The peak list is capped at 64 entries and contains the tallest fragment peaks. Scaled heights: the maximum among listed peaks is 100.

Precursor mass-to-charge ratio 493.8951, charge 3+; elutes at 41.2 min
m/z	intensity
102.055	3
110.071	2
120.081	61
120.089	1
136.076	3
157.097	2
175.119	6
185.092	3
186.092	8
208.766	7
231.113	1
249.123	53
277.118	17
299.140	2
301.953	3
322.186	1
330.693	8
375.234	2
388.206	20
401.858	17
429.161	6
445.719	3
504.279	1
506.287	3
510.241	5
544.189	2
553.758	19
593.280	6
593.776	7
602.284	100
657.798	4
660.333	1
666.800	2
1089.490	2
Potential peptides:
1) FEPSEDDRELSR (0.99)
Mass error: -0.2 ppm
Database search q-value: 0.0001
Precursor neutral mass: 1478.663 Da
Order not fixed by the main ion series: L10-S11
Assigned peaks:
102.055	3	immonium E
110.071	2	?
120.081	61	immonium F
120.089	1	?
136.076	3	?
157.097	2	int(PS-CO)
175.119	6	y1
185.092	3	int(PS)
186.092	8	?
208.766	7	?
231.113	1	?
249.123	53	a2
277.118	17	b2
299.140	2	?
301.953	3	?
322.186	1	?
330.693	8	y5++
375.234	2	y3
388.206	20	y6++
401.858	17	y10+++
429.161	6	int(PSED)
445.719	3	y7++
504.279	1	y4
506.287	3	?
510.241	5	y8++
544.189	2	int(PSEDD)
553.758	19	y9++
593.280	6	y10-H2O++
593.776	7	y10-NH3++
602.284	100	y10++
657.798	4	y11-H2O++
660.333	1	?
666.800	2	y11++
1089.490	2	y9-NH3

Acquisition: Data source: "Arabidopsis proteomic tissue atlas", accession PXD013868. Sample species: Arabidopsis thaliana. Proteolysis was carried out with trypsin. These are HCD spectra acquired on Q Exactive HF.